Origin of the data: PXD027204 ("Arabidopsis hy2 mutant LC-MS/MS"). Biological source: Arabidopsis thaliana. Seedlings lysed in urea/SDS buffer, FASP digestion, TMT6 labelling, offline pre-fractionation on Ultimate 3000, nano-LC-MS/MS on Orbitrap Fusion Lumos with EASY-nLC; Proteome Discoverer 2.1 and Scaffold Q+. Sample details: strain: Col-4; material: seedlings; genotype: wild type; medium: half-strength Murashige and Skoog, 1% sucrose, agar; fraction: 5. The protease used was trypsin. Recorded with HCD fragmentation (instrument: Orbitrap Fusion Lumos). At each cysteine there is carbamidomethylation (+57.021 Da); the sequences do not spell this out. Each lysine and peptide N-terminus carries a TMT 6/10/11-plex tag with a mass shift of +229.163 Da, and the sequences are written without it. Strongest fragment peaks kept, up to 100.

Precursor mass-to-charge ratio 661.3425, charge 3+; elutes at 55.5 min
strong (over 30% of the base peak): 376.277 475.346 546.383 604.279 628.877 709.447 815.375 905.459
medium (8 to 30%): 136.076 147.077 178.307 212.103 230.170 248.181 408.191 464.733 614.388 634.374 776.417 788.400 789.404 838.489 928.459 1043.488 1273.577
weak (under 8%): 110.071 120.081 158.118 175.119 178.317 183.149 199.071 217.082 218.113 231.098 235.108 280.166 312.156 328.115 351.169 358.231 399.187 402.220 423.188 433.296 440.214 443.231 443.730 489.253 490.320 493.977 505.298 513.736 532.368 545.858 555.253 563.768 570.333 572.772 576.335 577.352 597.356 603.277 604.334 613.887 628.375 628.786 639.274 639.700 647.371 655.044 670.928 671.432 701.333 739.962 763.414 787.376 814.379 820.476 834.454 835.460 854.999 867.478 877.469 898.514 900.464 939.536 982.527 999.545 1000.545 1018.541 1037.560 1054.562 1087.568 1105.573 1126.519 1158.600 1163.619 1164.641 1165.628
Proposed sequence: GDSDPNLDTEYAVK (almost certain)
Mods: only the fixed ones | Formula: C80[13C]8H138N18[15N]2O31 | Calculated mass: 1981.0046 Da | Error: +0.5 ppm | Matched intensity: 52% | Backbone bonds with an ion: 12 of 13 | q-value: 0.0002 | Organism: Arabidopsis thaliana | Precursor neutral mass: 1981.006 Da | Residues the ladder does not order: G1-D2
Assigned peaks: y1 (376.28), y2 (475.35), y3 (546.38), y4 (709.45), y5 (838.49), y6 (939.54), y7 (1054.56), b2 (402.22), b3 (489.25), b4 (604.28), b5 (701.33), b6 (815.38), b7 (928.46), b8 (1043.49), b10 (1273.58), y5-H2O (820.48), b9-H2O (1126.52), a6 (787.38), a7 (900.46), DT-H2O internal (199.07), PN internal (212.10), DT internal (217.08), TE internal (231.10), YA internal (235.11), DPNL internal (440.21), immonium Y (136.08), cleaved tag (230.17)